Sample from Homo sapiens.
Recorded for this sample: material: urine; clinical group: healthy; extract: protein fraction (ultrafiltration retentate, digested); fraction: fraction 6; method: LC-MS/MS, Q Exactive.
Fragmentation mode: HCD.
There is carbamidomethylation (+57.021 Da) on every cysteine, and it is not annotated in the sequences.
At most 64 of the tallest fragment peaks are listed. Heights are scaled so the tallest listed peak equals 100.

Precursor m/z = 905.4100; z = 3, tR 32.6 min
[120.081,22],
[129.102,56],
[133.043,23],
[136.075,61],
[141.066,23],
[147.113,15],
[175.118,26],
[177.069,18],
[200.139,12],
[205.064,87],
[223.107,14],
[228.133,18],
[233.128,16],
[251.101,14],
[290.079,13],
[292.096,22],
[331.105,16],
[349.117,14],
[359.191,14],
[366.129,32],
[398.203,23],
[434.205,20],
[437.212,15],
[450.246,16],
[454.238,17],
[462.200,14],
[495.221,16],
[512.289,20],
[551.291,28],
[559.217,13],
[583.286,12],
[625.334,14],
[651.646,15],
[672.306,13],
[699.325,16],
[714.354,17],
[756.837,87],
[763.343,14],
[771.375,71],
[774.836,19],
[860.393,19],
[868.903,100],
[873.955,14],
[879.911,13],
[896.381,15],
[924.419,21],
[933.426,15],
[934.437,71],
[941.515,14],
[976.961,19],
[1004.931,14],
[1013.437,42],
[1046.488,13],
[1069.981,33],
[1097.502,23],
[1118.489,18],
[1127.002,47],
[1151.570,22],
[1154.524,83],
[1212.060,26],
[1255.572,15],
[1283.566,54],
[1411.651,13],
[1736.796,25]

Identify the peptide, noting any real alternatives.
1) M(ox)GSGLNLCEPNNKEGYYGYTGAFR (confidence 90%)

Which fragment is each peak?
Imm-F = 120.08, Imm-C(cam) = 133.04, Imm-Y = 136.08, b2-64 = 141.07, y1 = 175.12, a2 = 177.07, int. LN-28 = 200.14, b2 = 205.06, int. LN = 228.13, int. CE = 290.08, b3 = 292.10, b4-18 = 331.11, b4 = 349.12, b5-64 = 398.20, a5 = 434.21, y4 = 450.25, int. PNNK = 454.24, b5 = 462.20, y5 = 551.29, b6-17 = 559.22, int. PNNKE = 583.29, b7-17 = 672.31, y6 = 714.35, y7 = 771.38, y15-17^2 = 860.39, y15^2 = 868.90, y16-18^2 = 924.42, y16^2 = 933.43, y8 = 934.44, y17-17^2 = 1004.93, y17^2 = 1013.44, y18^2 = 1069.98, y9 = 1097.50, y19-17^2 = 1118.49, y19^2 = 1127.00, y10 = 1154.52, y21^2 = 1212.06, y22^2 = 1255.57, y11 = 1283.57, y12 = 1411.65, y15 = 1736.80

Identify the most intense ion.
You are looking at y15^2 at m/z 868.903, which corresponds to the last 15 residues (PNNKEGYYGYTGAFR), charge 2+.